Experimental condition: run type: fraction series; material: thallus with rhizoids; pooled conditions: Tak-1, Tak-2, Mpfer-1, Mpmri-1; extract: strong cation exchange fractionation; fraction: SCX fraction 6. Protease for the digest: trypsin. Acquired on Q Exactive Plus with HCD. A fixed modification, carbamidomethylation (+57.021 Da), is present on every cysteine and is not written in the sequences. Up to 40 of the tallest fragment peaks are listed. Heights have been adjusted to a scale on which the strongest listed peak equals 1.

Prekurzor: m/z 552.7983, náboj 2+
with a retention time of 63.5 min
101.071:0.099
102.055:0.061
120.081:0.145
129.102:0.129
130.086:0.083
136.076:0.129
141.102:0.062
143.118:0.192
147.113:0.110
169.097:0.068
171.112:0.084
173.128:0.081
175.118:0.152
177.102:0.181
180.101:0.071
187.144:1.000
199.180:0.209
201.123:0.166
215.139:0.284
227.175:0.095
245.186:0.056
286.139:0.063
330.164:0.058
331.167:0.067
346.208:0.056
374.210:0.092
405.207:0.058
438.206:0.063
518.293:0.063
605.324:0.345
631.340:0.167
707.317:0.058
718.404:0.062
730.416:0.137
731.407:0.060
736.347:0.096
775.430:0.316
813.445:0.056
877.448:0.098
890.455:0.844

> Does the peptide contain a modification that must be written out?
No modifications to list.

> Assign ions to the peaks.
175.12  y1 +R
405.21  y3 +TE
518.29  y4 +L
605.32  y5 +S
718.40  y6 +I
775.43  y7 +G
890.46  y8 +D
215.14  b2 +TL
330.16  b3 +D
187.14  a2
143.12  internal-GI-CO
171.11  internal-GI
173.13  internal-IS-CO
201.12  internal-IS
286.14  internal-LDG
102.06  imm(E)

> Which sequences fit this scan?
* TLDGISLTER - 99%

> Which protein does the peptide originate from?
RNA 3'-terminal-phosphate cyclase (ATP) (Mp_5g16050, A0AAF6BIV0), residues 199 to 208.

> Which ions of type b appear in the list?
b2 and b3.

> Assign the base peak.
The peak at m/z 187.144 is assigned to a2, which represents the first 2 residues (TL), charge 1+, minus CO.

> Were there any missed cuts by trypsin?
No missed cleavages.